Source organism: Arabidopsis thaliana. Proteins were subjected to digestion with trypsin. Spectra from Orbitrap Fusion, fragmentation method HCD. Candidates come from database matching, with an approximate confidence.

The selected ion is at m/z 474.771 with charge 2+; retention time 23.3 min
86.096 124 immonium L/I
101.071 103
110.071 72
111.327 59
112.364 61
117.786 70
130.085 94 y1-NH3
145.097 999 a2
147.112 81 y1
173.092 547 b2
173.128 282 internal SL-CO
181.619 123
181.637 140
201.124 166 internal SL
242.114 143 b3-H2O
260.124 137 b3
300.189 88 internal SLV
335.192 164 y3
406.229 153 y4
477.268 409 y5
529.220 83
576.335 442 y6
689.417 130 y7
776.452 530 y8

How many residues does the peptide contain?
Peptide length = 10 residues.

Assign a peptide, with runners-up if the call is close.
TASLVAASTK
Certainty: 0.99